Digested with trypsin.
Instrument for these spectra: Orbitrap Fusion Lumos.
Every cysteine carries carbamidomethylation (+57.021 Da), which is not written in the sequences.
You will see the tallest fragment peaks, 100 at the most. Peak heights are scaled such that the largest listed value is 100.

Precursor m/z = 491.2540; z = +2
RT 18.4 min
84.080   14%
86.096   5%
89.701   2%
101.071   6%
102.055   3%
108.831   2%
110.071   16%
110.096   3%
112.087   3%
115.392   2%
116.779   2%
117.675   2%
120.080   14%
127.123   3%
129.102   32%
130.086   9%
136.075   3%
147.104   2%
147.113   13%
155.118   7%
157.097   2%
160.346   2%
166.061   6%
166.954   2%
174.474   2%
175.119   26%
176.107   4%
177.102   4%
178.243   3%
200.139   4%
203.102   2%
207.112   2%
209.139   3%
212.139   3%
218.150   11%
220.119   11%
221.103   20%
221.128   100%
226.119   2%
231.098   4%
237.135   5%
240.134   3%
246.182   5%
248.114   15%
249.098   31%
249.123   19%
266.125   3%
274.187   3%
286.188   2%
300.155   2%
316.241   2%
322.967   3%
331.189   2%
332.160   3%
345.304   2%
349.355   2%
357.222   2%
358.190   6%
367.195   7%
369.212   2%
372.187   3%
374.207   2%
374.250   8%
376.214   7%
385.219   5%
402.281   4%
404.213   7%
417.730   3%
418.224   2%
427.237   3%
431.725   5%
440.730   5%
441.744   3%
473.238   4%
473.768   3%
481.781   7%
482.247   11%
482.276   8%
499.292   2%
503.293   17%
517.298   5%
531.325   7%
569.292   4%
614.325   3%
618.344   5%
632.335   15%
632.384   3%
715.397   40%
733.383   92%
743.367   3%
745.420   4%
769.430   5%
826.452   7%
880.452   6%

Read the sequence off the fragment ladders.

Taking the precursor at m/z 491.2540 with its charge of 2+, we get a neutral mass of 980.493 Da.

The y series goes from the C-terminus, and its starting value is water plus a proton (19.018):
y1 175.119: +156.101 = R
y3 374.250: +199.131 = a gap that may be A + K (this step gives no order)
y4 503.293: +129.043 = E
y5 632.335: +129.042 = E
y6 733.383: +101.048 = T
y7 880.452: +147.069 = F
End of the y ladder to MH+: 101.05 = T

Putting the steps together: TFTEE[gap 199.131]R. This is not a full sequence.

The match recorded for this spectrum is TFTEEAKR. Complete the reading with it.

AK weighs 199.132, for the gap of 199.131.
Whole peptide: calculated 980.493 Da, measured 980.493.

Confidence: confident
Marked peaks:
y1: 175.12
y3: 374.25
y4: 503.29
y5: 632.34
y6: 733.38
y6++: 367.20
y7: 880.45
y7++: 440.73
b2: 249.12
y2-NH3: 286.19
y3-NH3: 357.22
y5-H2O: 614.33
y6-H2O++: 358.19
y7-H2O++: 431.73
b3-H2O: 332.16
a2: 221.13
prec-H2O++: 482.25
int AK: 200.14
int TE-CO: 203.10
int TE: 231.10
immonium K-NH3: 84.08
immonium E: 102.06
immonium R-NH3: 112.09
immonium F: 120.08
Likely interfering peptide: QHPTIGEAK [z=2] - y1 147.11, y2 218.15, b2 266.13, y4 404.21, y5 517.30, y6 618.34, y7 715.40